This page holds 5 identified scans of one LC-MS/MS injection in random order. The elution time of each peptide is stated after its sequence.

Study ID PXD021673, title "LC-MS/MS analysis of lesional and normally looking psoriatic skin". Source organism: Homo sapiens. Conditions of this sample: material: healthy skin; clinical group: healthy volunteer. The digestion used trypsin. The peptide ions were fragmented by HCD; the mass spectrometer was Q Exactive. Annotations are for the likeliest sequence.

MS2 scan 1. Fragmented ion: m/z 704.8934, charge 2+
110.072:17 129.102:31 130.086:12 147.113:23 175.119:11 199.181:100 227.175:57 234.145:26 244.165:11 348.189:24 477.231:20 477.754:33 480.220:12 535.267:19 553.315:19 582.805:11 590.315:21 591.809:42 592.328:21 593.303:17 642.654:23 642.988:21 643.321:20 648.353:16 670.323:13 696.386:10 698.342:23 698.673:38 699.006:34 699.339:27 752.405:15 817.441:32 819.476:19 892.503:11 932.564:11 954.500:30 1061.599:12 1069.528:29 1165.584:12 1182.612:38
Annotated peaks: 147.113 -> y1, 234.145 -> y2, 348.189 -> y3, 477.231 -> y4, 590.315 -> y5, 817.441 -> y7, 954.500 -> y8, 477.754 -> y8^2, 1069.528 -> y9, 535.267 -> y9^2, 1182.612 -> y10, 591.809 -> y10^2, 648.353 -> y11^2, 227.175 -> b2, 819.476 -> b7, 932.564 -> b8, 1061.599 -> b9, 129.102 -> y1-18, 130.086 -> y1-17, 1165.584 -> y10-17, 582.805 -> y10-18^2, 199.181 -> a2, 696.386 -> parent-17^2, 480.220 -> int LDHN, 110.072 -> immonium H
Call: LILDHNLLENSK, 0.99
Retention time: 51.9 min

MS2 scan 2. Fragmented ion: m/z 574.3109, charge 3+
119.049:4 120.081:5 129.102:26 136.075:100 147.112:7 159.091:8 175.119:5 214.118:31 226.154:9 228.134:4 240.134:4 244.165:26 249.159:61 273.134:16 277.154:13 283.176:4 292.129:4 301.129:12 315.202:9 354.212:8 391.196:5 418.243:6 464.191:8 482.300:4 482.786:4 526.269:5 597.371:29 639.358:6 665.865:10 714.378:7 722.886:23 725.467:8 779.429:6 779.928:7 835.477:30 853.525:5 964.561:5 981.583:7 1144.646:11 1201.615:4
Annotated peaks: 147.112 -> y1, 244.165 -> y2, 315.202 -> y3, 597.371 -> y6, 725.467 -> y7, 853.525 -> y8, 981.583 -> y9, 1144.646 -> y10, 665.865 -> y11^2, 722.886 -> y12^2, 779.429 -> y13^2, 277.154 -> b2, 391.196 -> b3, 129.102 -> y1-18, 226.154 -> y2-18, 964.561 -> y9-17, 482.786 -> y9-17^2, 714.378 -> y12-17^2, 249.159 -> a2, 228.134 -> int LN, 273.134 -> int NW-28, 283.176 -> int KPG, 292.129 -> int YQ, 301.129 -> int NW, 354.212 -> int QKP, 464.191 -> int NWY, 136.075 -> immonium Y, 159.091 -> immonium W, 779.928 -> y13^2 13C
Call: YLNWYQQKPGKAPK, 0.99
Retention time: 39.7 min

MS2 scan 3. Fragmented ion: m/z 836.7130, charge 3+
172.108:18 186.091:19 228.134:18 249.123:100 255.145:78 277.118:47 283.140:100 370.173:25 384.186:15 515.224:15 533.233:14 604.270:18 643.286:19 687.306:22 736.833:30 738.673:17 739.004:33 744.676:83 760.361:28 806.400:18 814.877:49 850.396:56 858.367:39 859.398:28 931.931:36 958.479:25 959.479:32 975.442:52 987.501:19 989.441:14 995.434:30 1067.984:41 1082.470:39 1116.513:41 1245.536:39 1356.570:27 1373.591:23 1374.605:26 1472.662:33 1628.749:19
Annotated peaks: 255.145 -> y2, 384.186 -> y3, 643.286 -> y5, 995.434 -> y8, 1082.470 -> y9, 1245.536 -> y10, 1373.591 -> y11, 687.306 -> y11^2, 1472.662 -> y12, 736.833 -> y12^2, 1628.749 -> y14, 814.877 -> y14^2, 850.396 -> y15^2, 931.931 -> y16^2, 975.442 -> y17^2, 1067.984 -> y19^2, 1116.513 -> y20^2, 744.676 -> y20^3, 277.118 -> b2, 1356.570 -> y11-17, 249.123 -> a2, 228.134 -> int VQ, 283.140 -> int PGQ, 370.173 -> int PGQS, 533.233 -> int PGQSY, 604.270 -> int PGQSYA, 1374.605 -> y11 13C
Call: FEPGQSYAGVVQYSHSQMQEHV, 0.99
Retention time: 53.3 min

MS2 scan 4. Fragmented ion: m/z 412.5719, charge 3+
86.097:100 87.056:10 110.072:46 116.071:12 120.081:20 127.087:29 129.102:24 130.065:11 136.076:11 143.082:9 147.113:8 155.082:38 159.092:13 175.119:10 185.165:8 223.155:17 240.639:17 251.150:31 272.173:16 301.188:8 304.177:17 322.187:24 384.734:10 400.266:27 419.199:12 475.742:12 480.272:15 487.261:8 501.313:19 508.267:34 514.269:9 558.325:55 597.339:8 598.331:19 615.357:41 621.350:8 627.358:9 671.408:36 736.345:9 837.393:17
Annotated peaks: 147.113 -> y1, 400.266 -> y3, 501.313 -> y4, 615.357 -> y5, 251.150 -> b2, 322.187 -> b3, 508.267 -> b4, 621.350 -> b5, 129.102 -> y1-18, 598.331 -> y5-17, 304.177 -> b3-18, 223.155 -> a2, 480.272 -> a4, 86.097 -> immonium L/I, 87.056 -> immonium N, 110.072 -> immonium H, 159.092 -> immonium W
Call: HLAWINTPRK, 0.99
Retention time: 35.9 min

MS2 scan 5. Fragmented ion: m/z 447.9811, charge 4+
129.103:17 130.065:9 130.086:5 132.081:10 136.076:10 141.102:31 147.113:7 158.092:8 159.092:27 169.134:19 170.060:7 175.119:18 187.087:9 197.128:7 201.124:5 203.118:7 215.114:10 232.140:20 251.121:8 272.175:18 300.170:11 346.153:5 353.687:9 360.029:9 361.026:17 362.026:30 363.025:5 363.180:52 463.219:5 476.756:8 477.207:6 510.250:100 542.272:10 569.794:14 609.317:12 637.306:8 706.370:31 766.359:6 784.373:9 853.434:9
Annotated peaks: 175.119 -> y1, 232.140 -> y2, 363.180 -> y3, 510.250 -> y4, 609.317 -> y5, 706.370 -> y6, 353.687 -> y6^2, 853.434 -> y7, 300.170 -> b2, 542.272 -> b8^2, 158.092 -> y1-17, 215.114 -> y2-17, 346.153 -> y3-17, 272.175 -> a2, 169.134 -> int PV-28, 197.128 -> int PV, 159.092 -> immonium W
Call: LWDQQHKFPVFMGR, 0.99
Retention time: 56.0 min